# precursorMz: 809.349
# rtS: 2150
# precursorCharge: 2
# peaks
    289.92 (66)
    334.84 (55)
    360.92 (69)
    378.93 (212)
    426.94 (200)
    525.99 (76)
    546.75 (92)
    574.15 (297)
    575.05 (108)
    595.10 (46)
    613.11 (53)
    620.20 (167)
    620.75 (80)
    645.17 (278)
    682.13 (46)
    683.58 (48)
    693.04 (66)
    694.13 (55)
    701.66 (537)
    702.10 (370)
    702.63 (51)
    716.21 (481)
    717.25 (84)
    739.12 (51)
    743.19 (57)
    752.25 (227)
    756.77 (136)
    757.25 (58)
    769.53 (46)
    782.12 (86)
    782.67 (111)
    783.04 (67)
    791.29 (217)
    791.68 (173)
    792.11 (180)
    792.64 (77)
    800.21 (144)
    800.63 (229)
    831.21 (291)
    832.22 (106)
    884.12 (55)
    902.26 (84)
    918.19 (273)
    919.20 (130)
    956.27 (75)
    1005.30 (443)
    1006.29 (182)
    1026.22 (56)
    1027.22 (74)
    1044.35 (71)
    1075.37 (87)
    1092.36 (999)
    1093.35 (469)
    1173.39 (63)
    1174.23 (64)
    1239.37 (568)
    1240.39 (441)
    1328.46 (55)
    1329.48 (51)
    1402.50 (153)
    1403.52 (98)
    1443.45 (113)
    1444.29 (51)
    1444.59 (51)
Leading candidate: NTYFSSSDAAFHDR (confident)
Mods: none; Formula: C70H96N20O25; Monoisotopic mass: 1616.6855 Da; Share of listed intensity explained: 78%; Neutral mass: 1616.683 Da; Order not shown by the fragments: none
Assignments: 1092.36 y10; 1239.37 y11; 701.66 y12²⁺; 716.21 y6; 1093.35 y10 iso1; 1005.30 y9; 1240.39 y11 iso1; 574.15 y4; 831.21 y7; 645.17 y5; 918.19 y8; 752.25 y13²⁺; 378.93 b3; 426.94 y3; 1006.29 y9 iso1; 620.20 y11²⁺; 1402.50 y12; 800.21 precursor-H2O²⁺; 919.20 y8 iso1; 1443.45 b13; 575.05 y4 iso1; 832.22 y7 iso1; 1403.52 y12 iso1; 546.75 y10²⁺; 1075.37 y10-NH3; 717.25 y6 iso1; 902.26 b8; 525.99 b4; 956.27 b9-NH3; 1027.22 b10-NH3; 1044.35 b10; 360.92 b3-H2O; 289.92 y2; 1173.39 b11-H2O; 743.19 y13-H2O²⁺; 1026.22 b10-H2O; 1328.46 b12; 884.12 b8-H2O; 613.11 b5; 1444.29 b13 iso1; 1329.48 b12 iso1; 682.13 b6-H2O; 595.10 b5-H2O

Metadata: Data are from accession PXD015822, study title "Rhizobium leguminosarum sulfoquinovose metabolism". The sample comes from Rhizobium cf. leguminosarum. Recorded for this sample: material: whole cell lysate; treatment: sulfoquinovose. Protease used: trypsin. These are CID spectra acquired on LTQ Orbitrap Elite. Low-resolution MS/MS; allow 0.5 m/z on fragment masses.